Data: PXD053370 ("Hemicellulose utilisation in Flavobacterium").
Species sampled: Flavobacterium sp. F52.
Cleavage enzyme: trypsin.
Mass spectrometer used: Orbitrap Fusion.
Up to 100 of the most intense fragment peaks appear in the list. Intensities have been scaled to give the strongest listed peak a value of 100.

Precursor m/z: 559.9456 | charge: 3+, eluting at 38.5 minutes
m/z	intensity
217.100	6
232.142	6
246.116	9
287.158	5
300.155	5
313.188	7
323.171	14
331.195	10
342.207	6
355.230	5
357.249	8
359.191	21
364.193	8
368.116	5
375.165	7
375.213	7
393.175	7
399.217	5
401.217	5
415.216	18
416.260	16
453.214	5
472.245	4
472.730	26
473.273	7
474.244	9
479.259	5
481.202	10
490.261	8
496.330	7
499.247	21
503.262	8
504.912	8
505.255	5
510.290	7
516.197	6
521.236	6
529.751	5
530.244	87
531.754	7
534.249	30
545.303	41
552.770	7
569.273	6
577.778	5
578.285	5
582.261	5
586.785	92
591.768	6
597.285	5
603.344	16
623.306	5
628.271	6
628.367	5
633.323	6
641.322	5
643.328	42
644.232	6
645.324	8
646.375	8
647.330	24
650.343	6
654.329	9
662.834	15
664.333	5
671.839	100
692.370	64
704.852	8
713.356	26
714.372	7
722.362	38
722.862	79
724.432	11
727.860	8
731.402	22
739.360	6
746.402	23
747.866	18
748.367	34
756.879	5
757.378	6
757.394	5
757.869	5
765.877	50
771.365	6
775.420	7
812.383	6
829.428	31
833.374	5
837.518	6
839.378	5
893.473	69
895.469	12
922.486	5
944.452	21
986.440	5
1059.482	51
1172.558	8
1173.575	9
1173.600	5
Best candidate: FSTGLLN(deam)DHFEIAGR
Reliability: tentative
Alternatives: FSTGLLN(deam)DHFELAGR, tentative
The sequence fits with Ile and with Leu.
Measured neutral mass: 1676.815 Da
Annotation under the best match: 232.142 y2, 359.191 internal STGL, 368.116 internal N(deam)DH, 375.165 b4-H2O, 393.175 b4, 415.216 y7++, 416.260 y4, 472.730 y8++, 481.202 internal LN(deam)DH, 521.236 y9-H2O++, 530.244 y9++, 545.303 y5, 577.778 y10-H2O++, 578.285 y10-H2O++ isotope, 586.785 y10++, 643.328 y11++, 662.834 y12-H2O++, 671.839 y12++, 692.370 y6, 713.356 y13-H2O++, 722.362 y13++, 756.879 y14-H2O++, 757.378 y14-H2O++ isotope, 765.877 y14++, 829.428 y7, 944.452 y8, 1059.482 y9, 1172.558 y10